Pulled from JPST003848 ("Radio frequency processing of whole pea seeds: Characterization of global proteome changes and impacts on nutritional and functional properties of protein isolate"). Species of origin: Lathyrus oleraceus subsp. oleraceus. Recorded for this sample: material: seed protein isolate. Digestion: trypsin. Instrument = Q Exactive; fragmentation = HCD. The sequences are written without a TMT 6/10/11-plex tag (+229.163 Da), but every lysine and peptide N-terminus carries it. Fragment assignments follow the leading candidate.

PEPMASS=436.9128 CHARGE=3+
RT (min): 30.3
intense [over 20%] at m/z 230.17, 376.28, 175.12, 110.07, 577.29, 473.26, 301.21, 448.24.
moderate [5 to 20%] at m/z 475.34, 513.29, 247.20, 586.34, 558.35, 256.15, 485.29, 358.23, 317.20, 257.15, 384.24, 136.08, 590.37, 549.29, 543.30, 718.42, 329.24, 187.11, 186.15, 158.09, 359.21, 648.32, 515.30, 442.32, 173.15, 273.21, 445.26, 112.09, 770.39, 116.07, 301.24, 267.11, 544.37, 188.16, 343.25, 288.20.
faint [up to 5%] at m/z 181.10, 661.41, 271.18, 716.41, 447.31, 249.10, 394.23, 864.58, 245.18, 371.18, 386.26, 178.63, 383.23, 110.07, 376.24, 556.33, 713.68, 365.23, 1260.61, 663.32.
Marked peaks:
m/z 230.17: intact tag
m/z 273.21: a1
m/z 301.21: b1
m/z 376.28: y1
m/z 384.24: b2-CH4SO
m/z 448.24: b2
m/z 475.34: y2
m/z 513.29: b3-CH4SO
m/z 549.29: a3
m/z 577.29: b3
m/z 590.37: y3
m/z 648.32: b4
m/z 661.41: y4
m/z 770.39: b6-CH4SO
Candidate peptides:
1) AM(ox)EAADVK, 99%
Mods: oxidation on M2
Theoretical neutral mass: 1307.7161 Da
Precursor mass error: +0.4 ppm
Intensity explained: 42%
Cleavages seen: 7 of 7
Organism: Pisum sativum
Order not fixed by the main ion series: none